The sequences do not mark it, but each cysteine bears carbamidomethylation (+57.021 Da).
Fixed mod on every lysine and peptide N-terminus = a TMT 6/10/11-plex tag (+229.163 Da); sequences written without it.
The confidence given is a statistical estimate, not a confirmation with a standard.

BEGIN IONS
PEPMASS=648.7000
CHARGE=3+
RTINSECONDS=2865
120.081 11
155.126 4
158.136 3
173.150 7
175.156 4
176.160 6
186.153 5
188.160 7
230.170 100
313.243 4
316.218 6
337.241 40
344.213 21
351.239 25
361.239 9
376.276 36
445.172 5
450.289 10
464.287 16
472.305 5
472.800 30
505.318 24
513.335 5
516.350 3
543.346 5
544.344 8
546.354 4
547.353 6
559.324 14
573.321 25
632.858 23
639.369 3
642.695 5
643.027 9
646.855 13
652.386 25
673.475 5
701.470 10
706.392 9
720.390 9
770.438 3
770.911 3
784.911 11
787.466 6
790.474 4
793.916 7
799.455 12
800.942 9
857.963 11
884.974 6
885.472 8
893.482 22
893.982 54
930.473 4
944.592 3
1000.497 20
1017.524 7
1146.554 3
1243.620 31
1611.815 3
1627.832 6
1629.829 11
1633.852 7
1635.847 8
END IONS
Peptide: NKPEW[Dioxidation]FFEK - probable, 90%
Elemental formula: C84[13C]12H141N16[15N]3O23; Theoretical neutral mass: 1943.0761 Da; Precursor mass error: +1.0 ppm; Bond coverage: 7 of 8; Protein's organism: Rattus norvegicus; Neutral mass: 1943.078 Da; Stretches of unproven order: P3-E4
Fragment annotation:
- y1+, 376.276
- y2+, 505.318
- y3+, 652.386
- y4+, 799.455
- y5+, 1017.524
- y7+, 1243.620
- y8++, 800.942
- b1+, 344.213
- b2+, 701.470
- b2++, 351.239
- b4++, 464.287
- b5++, 573.321
- b6++, 646.855
- b7++, 720.390
- b8++, 784.911
- y5-NH3+, 1000.497
- a1+, 316.218
- a2+, 673.475
- parent-H2O+++, 642.695
- parent-NH3+++, 643.027
- internal PEW[Dioxidation], 445.172
- immonium F, 120.081
- intact tag, 230.170

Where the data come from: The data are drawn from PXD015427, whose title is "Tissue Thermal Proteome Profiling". The sample is from Rattus norvegicus. Protease used: trypsin. Precursors were fragmented using HCD; instrument: Q Exactive.